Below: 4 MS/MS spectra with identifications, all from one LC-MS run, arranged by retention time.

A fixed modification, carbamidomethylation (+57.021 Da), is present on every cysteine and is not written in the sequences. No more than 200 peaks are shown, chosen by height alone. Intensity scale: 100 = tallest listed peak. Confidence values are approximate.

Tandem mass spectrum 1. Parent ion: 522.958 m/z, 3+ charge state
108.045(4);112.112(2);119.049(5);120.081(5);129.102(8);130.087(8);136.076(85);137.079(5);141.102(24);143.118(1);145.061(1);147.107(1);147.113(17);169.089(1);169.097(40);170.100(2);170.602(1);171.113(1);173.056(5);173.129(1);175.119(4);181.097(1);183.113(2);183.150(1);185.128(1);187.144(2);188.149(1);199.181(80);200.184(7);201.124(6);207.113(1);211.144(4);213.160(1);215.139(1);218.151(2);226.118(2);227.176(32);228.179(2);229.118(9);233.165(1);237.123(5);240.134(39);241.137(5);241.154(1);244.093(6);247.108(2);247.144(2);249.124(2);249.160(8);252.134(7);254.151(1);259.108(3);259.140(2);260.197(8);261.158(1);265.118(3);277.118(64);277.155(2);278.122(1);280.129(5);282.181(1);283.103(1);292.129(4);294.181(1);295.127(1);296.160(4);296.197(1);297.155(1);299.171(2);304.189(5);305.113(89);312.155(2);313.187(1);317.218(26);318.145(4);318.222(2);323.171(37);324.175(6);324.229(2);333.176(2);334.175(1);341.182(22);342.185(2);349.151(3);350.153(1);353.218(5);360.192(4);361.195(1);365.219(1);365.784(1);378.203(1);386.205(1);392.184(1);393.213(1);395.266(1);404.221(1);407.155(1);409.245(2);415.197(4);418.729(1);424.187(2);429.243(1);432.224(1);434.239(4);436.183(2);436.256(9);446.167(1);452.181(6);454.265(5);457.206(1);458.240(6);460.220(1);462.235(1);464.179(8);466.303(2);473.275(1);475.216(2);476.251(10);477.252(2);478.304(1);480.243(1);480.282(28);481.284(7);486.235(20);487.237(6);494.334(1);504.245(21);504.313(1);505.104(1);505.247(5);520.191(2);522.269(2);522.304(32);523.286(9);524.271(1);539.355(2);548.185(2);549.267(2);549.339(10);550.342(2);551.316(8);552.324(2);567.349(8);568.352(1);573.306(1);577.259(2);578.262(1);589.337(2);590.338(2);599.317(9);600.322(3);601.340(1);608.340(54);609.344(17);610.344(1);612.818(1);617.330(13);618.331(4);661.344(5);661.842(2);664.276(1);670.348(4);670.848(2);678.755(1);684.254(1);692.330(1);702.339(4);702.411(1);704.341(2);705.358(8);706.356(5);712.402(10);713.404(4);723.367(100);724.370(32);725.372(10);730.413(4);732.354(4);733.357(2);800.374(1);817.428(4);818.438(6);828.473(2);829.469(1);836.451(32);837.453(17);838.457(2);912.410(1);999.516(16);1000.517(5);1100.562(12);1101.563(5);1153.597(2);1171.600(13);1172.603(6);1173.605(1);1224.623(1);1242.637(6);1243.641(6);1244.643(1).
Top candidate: ILPAATYLDGAYGLK at M+1
ID confidence: high
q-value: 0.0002 | Species: Synechocystis sp. | Residues the ladder does not order: none
What each peak is:
  147.11 y1 +K
  260.20 y2 +L
  317.22 y3 +G
  480.28 y4 +Y
  551.32 y5 +A
  608.34 y6 +G
  723.37 y7 +D
  836.45 y8 +L
  418.73 y8++
  999.52 y9 +Y
  1100.56 y10 +T
  1171.60 y11 +A
  1242.64 y12 +A
  670.35 y13++ +P
  227.18 b2 +IL
  324.23 b3 +P
  395.27 b4 +A
  466.30 b5 +A
  567.35 b6 +T
  730.41 b7 +Y
  129.10 y1-H2O
  130.09 y1-NH3
  296.16 y6-NH3++
  705.36 y7-H2O
  818.44 y8-H2O
  1153.60 y11-H2O
  1224.62 y12-H2O
  612.82 y12-H2O++
  661.34 y13-H2O++
  549.34 b6-H2O
  712.40 b7-H2O
  199.18 a2
  539.36 a6
  141.10 internal PA-CO
  143.12 internal GL-CO
  145.06 internal DG-CO
  169.10 internal PA
  171.11 internal GL
  173.06 internal DG
  183.15 internal LP-CO
  201.12 internal LD-CO
  211.14 internal LP
  229.12 internal LD
  237.12 internal TY-CO
  240.13 internal PAA
  244.09 internal DGA
  247.11 internal TY-H2O
  249.16 internal YL-CO
  265.12 internal TY
  277.16 internal YL
  282.18 internal LPA
  292.13 internal GAY
  334.18 internal YGL
  341.18 internal PAAT
  349.15 internal GAYG
  353.22 internal LPAA
  360.19 internal TYL-H2O
  378.20 internal TYL
  392.18 internal YLD
  407.16 internal DGAY
  504.25 internal PAATY
  617.33 internal PAATYL
  136.08 imm. Y
  137.08 imm. Y M+1
  170.10 internal PA M+1
  200.18 a2 M+1
  228.18 b2 M+1
  241.14 internal PAA M+1
  318.22 y3 M+1
  342.19 internal PAAT M+1
  350.15 internal GAYG M+1
  361.20 internal TYL-H2O M+1
  481.28 y4 M+1
  505.25 internal PAATY M+1
  550.34 b6-H2O M+1
  552.32 y5 M+1
  568.35 b6 M+1
  609.34 y6 M+1
  610.34 y6 M+2
  618.33 internal PAATYL M+1
  661.84 y13-H2O++ M+1
  670.85 y13++ M+1
  706.36 y7-H2O M+1
  713.40 b7-H2O M+1
  724.37 y7 M+1
  725.37 y7 M+2
  837.45 y8 M+1
  838.46 y8 M+2
  1000.52 y9 M+1
  1101.56 y10 M+1
  1172.60 y11 M+1
  1173.61 y11 M+2
  1243.64 y12 M+1
  1244.64 y12 M+2

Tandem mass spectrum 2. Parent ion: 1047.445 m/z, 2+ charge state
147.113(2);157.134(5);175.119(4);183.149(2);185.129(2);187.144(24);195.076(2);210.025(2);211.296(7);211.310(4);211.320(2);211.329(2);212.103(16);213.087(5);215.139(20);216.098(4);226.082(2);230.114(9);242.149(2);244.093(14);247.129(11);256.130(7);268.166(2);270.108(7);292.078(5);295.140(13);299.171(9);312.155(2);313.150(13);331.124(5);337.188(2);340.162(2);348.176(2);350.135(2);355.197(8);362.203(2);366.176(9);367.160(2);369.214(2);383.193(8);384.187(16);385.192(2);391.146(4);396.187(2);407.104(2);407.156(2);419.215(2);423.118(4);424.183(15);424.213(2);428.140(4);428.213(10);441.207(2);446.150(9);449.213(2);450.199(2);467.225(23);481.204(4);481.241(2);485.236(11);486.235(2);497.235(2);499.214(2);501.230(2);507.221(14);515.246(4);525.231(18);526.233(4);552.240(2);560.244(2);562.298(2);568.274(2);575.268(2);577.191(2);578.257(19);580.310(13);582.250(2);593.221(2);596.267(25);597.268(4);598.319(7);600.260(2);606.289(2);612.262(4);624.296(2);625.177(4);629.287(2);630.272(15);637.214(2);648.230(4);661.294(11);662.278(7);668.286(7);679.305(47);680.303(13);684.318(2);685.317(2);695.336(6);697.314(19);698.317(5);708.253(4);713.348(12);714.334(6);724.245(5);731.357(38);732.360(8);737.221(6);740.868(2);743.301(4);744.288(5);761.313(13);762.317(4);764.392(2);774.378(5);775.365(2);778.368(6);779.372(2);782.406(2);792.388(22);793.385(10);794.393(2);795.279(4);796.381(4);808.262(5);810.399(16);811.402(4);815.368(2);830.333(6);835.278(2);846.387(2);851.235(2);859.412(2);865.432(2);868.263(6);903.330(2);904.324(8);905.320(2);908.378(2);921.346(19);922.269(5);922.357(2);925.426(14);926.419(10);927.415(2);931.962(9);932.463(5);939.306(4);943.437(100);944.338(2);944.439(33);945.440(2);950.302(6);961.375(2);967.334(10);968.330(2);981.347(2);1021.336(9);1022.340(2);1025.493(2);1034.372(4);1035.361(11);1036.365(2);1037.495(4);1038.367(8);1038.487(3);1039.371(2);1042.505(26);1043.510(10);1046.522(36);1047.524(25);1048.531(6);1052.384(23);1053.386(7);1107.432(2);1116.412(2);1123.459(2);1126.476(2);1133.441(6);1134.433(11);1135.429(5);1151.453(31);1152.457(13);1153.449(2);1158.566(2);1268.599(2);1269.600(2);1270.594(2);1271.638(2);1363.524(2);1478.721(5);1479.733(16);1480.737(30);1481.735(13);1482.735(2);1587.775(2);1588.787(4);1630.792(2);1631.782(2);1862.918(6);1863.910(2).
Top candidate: AINESDMCMVPDPNTATID
ID confidence: high
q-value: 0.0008 | Species: Synechocystis sp. | Residues the ladder does not order: A1-I2, P13-T15, I18-D19
What each peak is:
  247.13 y2 +ID
  348.18 y3 +T
  419.22 y4 +A
  731.36 y7 +PNT
  846.39 y8 +D
  943.44 y9 +P
  1042.51 y10 +V
  185.13 b2 +AI
  299.17 b3 +N
  428.21 b4 +E
  515.25 b5 +S
  630.27 b6 +D
  761.31 b7 +M
  921.35 b8 +C
  1052.38 b9 +M
  1151.45 b10 +V
  1363.52 b12 +PD
  713.35 y7-H2O
  714.33 y7-NH3
  925.43 y9-H2O
  497.24 b5-H2O
  612.26 b6-H2O
  743.30 b7-H2O
  744.29 b7-NH3
  903.33 b8-H2O
  904.32 b8-NH3
  1034.37 b9-H2O
  1035.36 b9-NH3
  1133.44 b10-H2O
  1134.43 b10-NH3
  157.13 a2
  1123.46 a10
  295.14 internal PNT-H2O
  312.16 internal VPD
  313.15 internal PNT
  331.12 internal NES
  384.19 internal PNTA
  391.15 internal CMV
  407.10 internal DMC
  423.12 internal MCM
  424.18 internal PDPN
  446.15 internal NESD
  485.24 internal PNTAT
  525.23 internal PDPNT
  596.27 internal PDPNTA
  598.32 internal PNTATI
  385.19 internal PNTA M+1
  486.24 internal PNTAT M+1
  526.23 internal PDPNT M+1
  597.27 internal PDPNTA M+1
  732.36 y7 M+1
  762.32 b7 M+1
  905.32 b8-NH3 M+1
  922.36 b8 M+1
  944.44 y9 M+1
  945.44 y9 M+2
  1036.37 b9-NH3 M+1
  1043.51 y10 M+1
  1053.39 b9 M+1
  1135.43 b10-NH3 M+1
  1152.46 b10 M+1

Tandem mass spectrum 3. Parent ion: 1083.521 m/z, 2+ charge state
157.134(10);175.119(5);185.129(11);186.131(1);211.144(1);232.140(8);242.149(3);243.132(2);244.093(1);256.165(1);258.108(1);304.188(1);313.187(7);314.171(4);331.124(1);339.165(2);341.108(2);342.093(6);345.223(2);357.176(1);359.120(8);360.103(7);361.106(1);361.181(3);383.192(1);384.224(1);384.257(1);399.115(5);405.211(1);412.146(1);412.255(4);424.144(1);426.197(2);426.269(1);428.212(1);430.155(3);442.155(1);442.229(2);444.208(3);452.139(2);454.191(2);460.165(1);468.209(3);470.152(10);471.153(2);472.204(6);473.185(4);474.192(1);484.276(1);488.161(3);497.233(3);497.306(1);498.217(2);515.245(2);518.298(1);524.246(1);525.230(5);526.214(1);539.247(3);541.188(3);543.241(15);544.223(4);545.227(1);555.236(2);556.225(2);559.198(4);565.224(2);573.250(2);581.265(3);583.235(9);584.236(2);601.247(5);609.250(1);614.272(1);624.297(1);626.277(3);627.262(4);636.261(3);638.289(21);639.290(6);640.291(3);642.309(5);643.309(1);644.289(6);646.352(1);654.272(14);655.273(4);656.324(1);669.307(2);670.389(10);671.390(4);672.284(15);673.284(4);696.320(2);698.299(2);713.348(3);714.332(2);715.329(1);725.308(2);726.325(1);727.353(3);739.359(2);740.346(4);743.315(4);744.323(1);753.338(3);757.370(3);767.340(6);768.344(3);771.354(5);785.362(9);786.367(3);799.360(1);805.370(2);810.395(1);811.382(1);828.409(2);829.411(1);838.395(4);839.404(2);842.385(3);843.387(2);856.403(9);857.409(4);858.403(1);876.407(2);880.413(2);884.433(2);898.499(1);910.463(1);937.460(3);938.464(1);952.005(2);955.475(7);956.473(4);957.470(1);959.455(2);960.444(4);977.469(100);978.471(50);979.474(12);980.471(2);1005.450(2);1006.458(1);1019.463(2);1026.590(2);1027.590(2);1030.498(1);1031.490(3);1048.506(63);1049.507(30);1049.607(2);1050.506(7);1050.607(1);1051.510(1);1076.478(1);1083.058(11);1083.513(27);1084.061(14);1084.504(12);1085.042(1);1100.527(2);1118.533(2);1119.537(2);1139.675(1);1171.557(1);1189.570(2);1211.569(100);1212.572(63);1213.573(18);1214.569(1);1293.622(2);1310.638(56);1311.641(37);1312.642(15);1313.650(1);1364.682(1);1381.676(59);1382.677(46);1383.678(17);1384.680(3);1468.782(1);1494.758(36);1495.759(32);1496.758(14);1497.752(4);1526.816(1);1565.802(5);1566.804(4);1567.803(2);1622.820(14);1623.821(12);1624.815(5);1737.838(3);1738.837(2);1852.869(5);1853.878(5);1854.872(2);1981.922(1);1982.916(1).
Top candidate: ALEN[+0.9840]DGALAVYAPLEGGYEGR
ID confidence: high
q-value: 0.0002 | Species: Synechocystis sp. | Residues the ladder does not order: A1-L2, L14-E15
What each peak is:
  175.12 y1 +R
  232.14 y2 +G
  361.18 y3 +E
  524.25 y4 +Y
  581.27 y5 +G
  638.29 y6 +G
  880.41 y8 +LE
  977.47 y9 +P
  1048.51 y10 +A
  1211.57 y11 +Y
  1310.64 y12 +V
  1381.68 y13 +A
  1494.76 y14 +L
  1565.80 y15 +A
  1622.82 y16 +G
  1737.84 y17 +D
  1852.87 y18 +N[+0.9840]
  1981.92 y19 +E
  185.13 b2 +AL
  314.17 b3 +E
  544.22 b5 +N[+0.9840]D
  601.25 b6 +G
  672.28 b7 +A
  785.36 b8 +L
  856.40 b9 +A
  955.48 b10 +V
  1118.53 b11 +Y
  1189.57 b12 +A
  959.46 y9-H2O
  960.44 y9-NH3
  1030.50 y10-H2O
  1293.62 y12-NH3
  526.21 b5-H2O
  583.24 b6-H2O
  654.27 b7-H2O
  838.40 b9-H2O
  937.46 b10-H2O
  1100.53 b11-H2O
  1171.56 b12-H2O
  157.13 a2
  573.25 a6
  644.29 a7
  757.37 a8
  828.41 a9
  211.14 internal PL
  242.15 internal GAL
  243.13 internal LE
  244.09 internal DGA
  256.17 internal ALA
  313.19 internal GALA
  342.09 internal EN[+0.9840]D-H2O
  357.18 internal DGAL
  359.12 internal N[+0.9840]DGA
  360.10 internal EN[+0.9840]D
  405.21 internal AVYA
  473.19 internal LEN[+0.9840]D
  186.13 b2 M+1
  361.11 internal EN[+0.9840]D M+1
  474.19 internal LEN[+0.9840]D M+1
  545.23 b5 M+1
  584.24 b6-H2O M+1
  639.29 y6 M+1
  640.29 y6 M+2
  655.27 b7-H2O M+1
  673.28 b7 M+1
  786.37 b8 M+1
  829.41 a9 M+1
  839.40 b9-H2O M+1
  857.41 b9 M+1
  938.46 b10-H2O M+1
  956.47 b10 M+1
  957.47 b10 M+2
  978.47 y9 M+1
  979.47 y9 M+2
  980.47 y9 M+3
  1049.51 y10 M+1
  1050.51 y10 M+2
  1051.51 y10 M+3
  1119.54 b11 M+1
  1212.57 y11 M+1
  1213.57 y11 M+2
  1214.57 y11 M+3
  1311.64 y12 M+1
  1312.64 y12 M+2
  1313.65 y12 M+3
  1382.68 y13 M+1
  1383.68 y13 M+2
  1384.68 y13 M+3
  1495.76 y14 M+1
  1496.76 y14 M+2
  1497.75 y14 M+3
  1566.80 y15 M+1
  1567.80 y15 M+2
  1623.82 y16 M+1
  1624.82 y16 M+2
  1738.84 y17 M+1
  1853.88 y18 M+1
  1854.87 y18 M+2
  1982.92 y19 M+1

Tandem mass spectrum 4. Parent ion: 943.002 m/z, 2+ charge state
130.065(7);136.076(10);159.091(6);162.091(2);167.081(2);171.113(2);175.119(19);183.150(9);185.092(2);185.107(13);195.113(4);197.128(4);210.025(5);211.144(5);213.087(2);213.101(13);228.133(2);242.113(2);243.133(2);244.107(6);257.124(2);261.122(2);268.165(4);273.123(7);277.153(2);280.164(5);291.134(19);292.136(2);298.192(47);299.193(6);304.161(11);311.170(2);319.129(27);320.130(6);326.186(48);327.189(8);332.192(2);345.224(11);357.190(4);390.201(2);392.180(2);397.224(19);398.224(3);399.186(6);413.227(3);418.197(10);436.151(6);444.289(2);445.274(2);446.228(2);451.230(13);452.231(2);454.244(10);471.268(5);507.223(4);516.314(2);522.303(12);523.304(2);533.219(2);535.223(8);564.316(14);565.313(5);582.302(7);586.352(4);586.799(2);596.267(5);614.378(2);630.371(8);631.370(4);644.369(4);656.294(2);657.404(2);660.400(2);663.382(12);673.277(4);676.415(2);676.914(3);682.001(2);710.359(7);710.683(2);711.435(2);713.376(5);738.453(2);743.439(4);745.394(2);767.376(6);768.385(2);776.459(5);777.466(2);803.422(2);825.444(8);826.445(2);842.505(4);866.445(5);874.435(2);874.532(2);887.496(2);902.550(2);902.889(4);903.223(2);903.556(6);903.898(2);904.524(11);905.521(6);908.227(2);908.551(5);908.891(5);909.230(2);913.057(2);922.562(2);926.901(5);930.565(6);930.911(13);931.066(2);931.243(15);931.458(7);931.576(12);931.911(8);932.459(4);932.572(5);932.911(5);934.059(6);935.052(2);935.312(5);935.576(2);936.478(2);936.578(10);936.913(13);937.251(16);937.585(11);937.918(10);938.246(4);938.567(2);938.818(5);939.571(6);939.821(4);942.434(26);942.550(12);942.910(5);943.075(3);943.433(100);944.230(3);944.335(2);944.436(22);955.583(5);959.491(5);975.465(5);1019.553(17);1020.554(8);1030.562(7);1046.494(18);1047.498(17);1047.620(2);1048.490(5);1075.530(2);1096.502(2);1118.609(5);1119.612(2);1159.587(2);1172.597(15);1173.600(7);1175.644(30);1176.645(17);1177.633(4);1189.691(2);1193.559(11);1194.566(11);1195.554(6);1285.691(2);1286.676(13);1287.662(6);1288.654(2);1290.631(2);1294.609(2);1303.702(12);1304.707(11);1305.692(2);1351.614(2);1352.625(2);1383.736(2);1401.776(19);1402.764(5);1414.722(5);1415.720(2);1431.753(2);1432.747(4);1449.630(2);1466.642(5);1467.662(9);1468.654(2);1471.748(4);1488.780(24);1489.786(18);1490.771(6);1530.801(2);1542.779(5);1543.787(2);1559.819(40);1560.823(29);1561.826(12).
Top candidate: [+26.0157]-IWAGQQGVDQIVLFER
ID confidence: fairly high
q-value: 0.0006 | Species: Synechocystis sp. | Residues the ladder does not order: I1-W2
What each peak is:
  175.12 y1 +R
  304.16 y2 +E
  451.23 y3 +F
  564.32 y4 +L
  663.38 y5 +V
  776.46 y6 +I
  904.52 y7 +Q
  1019.55 y8 +D
  1118.61 y9 +V
  1175.64 y10 +G
  1303.70 y11 +Q
  1431.75 y12 +Q
  1488.78 y13 +G
  1559.82 y14 +A
  326.19 b2 +[+26.0157]-IW
  397.22 b3 +A
  454.24 b4 +G
  582.30 b5 +Q
  710.36 b6 +Q
  767.38 b7 +G
  866.45 b8 +V
  887.50 y7-NH3
  1285.69 y11-H2O
  1286.68 y11-NH3
  1414.72 y12-NH3
  1471.75 y13-NH3
  1542.78 y14-NH3
  298.19 a2
  257.12 internal QQ
  390.20 internal LFE
  159.09 imm. W
  299.19 a2 M+1
  327.19 b2 M+1
  398.22 b3 M+1
  452.23 y3 M+1
  768.39 b7 M+1
  777.47 y6 M+1
  905.52 y7 M+1
  1020.55 y8 M+1
  1119.61 y9 M+1
  1176.65 y10 M+1
  1304.71 y11 M+1
  1415.72 y12-NH3 M+1
  1489.79 y13 M+1
  1543.79 y14-NH3 M+1
  1560.82 y14 M+1
  1561.83 y14 M+2

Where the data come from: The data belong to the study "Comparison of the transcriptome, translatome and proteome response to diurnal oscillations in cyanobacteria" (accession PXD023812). Source species: Synechocystis sp. PCC 6803 substr. GT-I. Conditions of this sample: strain: PCC 6803 substrain GT-I; material: cells; medium: BG-11; setting: turbidostat photobioreactor, artificial day-night light regime, 7% CO2. The digesting enzyme was trypsin. Fragmentation by HCD; spectra measured on Q Exactive HF.